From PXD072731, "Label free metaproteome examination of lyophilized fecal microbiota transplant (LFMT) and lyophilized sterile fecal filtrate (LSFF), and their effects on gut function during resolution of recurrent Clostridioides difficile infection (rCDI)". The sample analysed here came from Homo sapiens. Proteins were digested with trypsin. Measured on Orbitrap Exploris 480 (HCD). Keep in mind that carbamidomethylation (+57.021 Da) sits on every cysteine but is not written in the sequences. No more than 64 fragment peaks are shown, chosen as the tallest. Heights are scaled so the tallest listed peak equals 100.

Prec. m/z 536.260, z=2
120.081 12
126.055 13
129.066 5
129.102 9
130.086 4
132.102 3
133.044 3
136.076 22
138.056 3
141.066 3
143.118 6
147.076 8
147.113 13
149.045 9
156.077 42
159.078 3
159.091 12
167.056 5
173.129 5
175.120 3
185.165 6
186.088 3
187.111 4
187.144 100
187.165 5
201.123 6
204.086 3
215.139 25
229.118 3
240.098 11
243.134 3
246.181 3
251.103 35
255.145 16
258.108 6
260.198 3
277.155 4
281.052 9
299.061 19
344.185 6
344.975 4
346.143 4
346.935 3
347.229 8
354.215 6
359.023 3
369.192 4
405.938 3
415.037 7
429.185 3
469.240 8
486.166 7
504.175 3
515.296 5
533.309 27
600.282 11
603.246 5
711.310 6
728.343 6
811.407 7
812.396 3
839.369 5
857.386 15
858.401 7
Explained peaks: y1 +H at 156.077, y2 +V at 255.145, y3 +V at 354.215, y4 +D at 469.240, y5 +M at 600.282, y6 +Q at 728.343, y7 +E at 857.386, b2 +TL at 215.139, b3 +E at 344.185, y6-17 at 711.310, y7-18 at 839.369, a2 at 187.144, int EQ-18 at 240.098, int LE at 243.134, int EQ at 258.108, int MDV at 346.143, int EQMD at 504.175
Sequence: TLEQMDVVH (prob. 99%)
Modified residues: none; Elemental formula: C45H74N12O16S; Calculated mass: 1070.5066 Da; Share of listed intensity explained: 45%; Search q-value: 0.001; Protein: Dipeptidase 1 (DPEP1, P16444); Residues: 98-106; Organism: Homo sapiens; Precursor neutral mass: 1070.505 Da; Termini: one end was not made by the enzyme; Order taken from the database: T1-L2